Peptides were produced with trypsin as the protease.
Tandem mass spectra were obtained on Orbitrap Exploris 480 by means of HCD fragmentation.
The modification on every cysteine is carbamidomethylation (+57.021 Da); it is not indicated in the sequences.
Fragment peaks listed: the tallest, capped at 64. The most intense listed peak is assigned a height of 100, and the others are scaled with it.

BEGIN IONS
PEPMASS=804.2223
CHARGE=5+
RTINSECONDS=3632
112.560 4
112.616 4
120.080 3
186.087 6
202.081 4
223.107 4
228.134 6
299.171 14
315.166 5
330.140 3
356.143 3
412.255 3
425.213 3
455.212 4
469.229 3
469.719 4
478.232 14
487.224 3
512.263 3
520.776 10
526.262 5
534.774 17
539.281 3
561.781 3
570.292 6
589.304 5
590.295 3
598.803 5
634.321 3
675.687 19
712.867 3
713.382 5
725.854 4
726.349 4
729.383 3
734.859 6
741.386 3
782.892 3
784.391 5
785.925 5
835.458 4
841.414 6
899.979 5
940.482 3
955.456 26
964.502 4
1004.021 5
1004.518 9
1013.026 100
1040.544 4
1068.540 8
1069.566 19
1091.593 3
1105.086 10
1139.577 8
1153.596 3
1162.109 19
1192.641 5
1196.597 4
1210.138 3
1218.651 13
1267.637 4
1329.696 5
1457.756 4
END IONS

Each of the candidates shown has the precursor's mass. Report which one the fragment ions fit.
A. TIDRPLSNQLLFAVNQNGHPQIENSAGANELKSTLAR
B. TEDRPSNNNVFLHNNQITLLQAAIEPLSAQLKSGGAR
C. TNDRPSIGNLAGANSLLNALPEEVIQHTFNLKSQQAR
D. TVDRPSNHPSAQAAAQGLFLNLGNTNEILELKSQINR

TNDRPSIGNLAGANSLLNALPEEVIQHTFNLKSQQAR, choice C. Matches (b and y ions) = 0 for A, 0 for B, 32 for C and 1 for D.

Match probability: 99%
Ions assigned: imm F 120.080 | internal AN 186.087 | internal NS 202.081 | internal NL 228.134 | internal NLA 299.171 | internal NSL 315.166 | internal GANS 330.140 | internal PEE 356.143 | internal LLNA 412.255 | internal PEEV 455.212 | b9-H2O++ 469.229 | b9-NH3++ 469.719 | b9++ 478.232 | b4 487.224 | b10-NH3++ 526.262 | b10++ 534.774 | b11-NH3++ 561.781 | b11++ 570.292 | y5 589.304 | b12-NH3++ 590.295 | b12++ 598.803 | b13++ 634.321 | y17+++ 675.687 | y18+++ 713.382 | b15-H2O++ 725.854 | b15-NH3++ 726.349 | y12++ 729.383 | b15++ 734.859 | b16-NH3++ 782.892 | b7 784.391 | y13++ 785.925 | y14++ 835.458 | b8 841.414 | y15++ 899.979 | b19++ 940.482 | b9 955.456 | y16++ 964.502 | y17-H2O++ 1004.021 | y17-NH3++ 1004.518 | y17++ 1013.026 | a10 1040.544 | b10 1068.540 | y18++ 1069.566 | y9 1091.593 | y19++ 1105.086 | b11 1139.577 | y20-NH3++ 1153.596 | y20++ 1162.109 | y10 1192.641 | b12 1196.597 | y21-NH3++ 1210.138 | y21++ 1218.651 | b13 1267.637 | y11 1329.696 | y12 1457.756